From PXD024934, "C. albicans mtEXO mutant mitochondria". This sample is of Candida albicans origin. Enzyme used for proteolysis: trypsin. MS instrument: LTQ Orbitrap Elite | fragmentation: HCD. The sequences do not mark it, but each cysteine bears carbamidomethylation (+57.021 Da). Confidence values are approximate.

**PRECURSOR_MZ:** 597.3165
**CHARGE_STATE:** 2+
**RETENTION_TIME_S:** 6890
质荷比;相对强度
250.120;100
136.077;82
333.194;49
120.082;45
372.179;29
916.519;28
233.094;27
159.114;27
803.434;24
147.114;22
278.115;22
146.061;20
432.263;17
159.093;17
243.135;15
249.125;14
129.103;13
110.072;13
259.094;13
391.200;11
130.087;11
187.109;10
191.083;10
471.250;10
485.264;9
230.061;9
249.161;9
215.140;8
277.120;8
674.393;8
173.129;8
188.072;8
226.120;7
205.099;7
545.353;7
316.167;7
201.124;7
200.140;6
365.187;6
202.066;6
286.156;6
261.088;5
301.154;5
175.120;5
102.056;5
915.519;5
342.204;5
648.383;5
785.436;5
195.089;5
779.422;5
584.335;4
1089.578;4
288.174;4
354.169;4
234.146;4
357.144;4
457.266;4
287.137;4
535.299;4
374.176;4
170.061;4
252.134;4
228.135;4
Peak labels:
y1	147.11
y2	333.19
y3	432.26
y4	545.35
y5	674.39
y6	803.43
y7	916.52
b2	278.12
b3	391.20
y1-H2O	129.10
y1-NH3	130.09
y2-NH3	316.17
b2-NH3	261.09
b3-NH3	374.18
a2	250.12
int LE-CO	215.14
int LE	243.14
int EE	259.09
int VW	286.16
int EIV	342.20
int LEE-H2O	354.17
int LEE	372.18
int EEIV	471.25
int LEEI	485.26
imm E	102.06
imm Y	136.08
imm W	159.09
Candidates, best first: {"NYLEEIVWK": "99%"}
Monoisotopic mass: 1192.6128 Da
Cleavages seen: 7 of 8
From protein: Copper transport protein CTR1 (CTR1, Q59NP1)
Position in protein: 112-120
Organism: Candida albicans
Order not shown by the fragments: N1-Y2